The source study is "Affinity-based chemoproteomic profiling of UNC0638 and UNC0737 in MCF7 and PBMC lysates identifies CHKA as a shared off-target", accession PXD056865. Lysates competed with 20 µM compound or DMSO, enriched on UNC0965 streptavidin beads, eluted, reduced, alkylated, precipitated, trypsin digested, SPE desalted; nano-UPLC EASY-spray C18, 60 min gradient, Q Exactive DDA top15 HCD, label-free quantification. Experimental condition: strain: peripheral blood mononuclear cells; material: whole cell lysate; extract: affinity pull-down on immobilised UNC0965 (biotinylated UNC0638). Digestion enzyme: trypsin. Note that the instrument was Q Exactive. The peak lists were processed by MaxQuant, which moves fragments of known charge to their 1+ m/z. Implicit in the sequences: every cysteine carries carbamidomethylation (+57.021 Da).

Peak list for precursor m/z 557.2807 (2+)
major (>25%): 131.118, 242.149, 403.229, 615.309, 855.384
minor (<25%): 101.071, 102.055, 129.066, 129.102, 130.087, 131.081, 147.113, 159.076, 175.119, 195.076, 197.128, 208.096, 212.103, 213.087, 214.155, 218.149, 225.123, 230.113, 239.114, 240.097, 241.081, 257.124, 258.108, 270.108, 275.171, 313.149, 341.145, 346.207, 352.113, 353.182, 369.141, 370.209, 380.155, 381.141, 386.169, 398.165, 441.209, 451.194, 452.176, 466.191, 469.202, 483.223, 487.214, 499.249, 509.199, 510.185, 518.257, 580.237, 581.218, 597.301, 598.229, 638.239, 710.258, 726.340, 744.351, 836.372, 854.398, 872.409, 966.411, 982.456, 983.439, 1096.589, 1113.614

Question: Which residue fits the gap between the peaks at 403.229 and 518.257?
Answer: The gap is 115.028, which matches aspartate (D), residue mass 115.027.

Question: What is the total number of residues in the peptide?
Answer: 11 residues in total.

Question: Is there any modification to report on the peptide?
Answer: Negative.

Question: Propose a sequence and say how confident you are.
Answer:
1. LQQEPDGAGAK | confident, 99%

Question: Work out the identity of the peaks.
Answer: imm(Q) at 101.071 | imm(E) at 102.055 | int(GA) at 129.066 | y_1-H2O at 129.102 | y_1-NH3 at 130.087 | y_1 at 147.113 | int(PD) at 213.087 | a_2 at 214.155 | y_2 at 218.149 | b_2-NH3 at 225.123 | int(QE-CO) at 230.113 | int(QE-H2O) at 240.097 | b_2 at 242.149 | int(QQ) at 257.124 | int(QE) at 258.108 | int(PDG) at 270.108 | y_3 at 275.171 | int(PDGA) at 341.145 | y_4 at 346.207 | b_3-NH3 at 353.182 | b_3 at 370.209 | int(QQE) at 386.169 | int(PDGAG) at 398.165 | y_5 at 403.229 | int(PDGAGA) at 469.202 | b_4 at 499.249 | y_6 at 518.257 | y_7-H2O at 597.301 | y_7 at 615.309 | y_8-H2O at 726.340 | y_8 at 744.351 | y_9-H2O at 854.398 | y_9-NH3 at 855.384 | y_9 at 872.409 | y_10-H2O at 982.456 | y_10-NH3 at 983.439

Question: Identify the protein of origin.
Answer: Diacylglycerol kinase zeta (DGKZ, Q13574), residues 694 to 704.

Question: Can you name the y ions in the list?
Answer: y1, y2, y3, y4, y5, y6, y7, y8 and y9.

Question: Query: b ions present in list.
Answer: b2, b3 and b4.

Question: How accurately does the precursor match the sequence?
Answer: The deviation from the calculated m/z of 557.2804 is +0.6 ppm.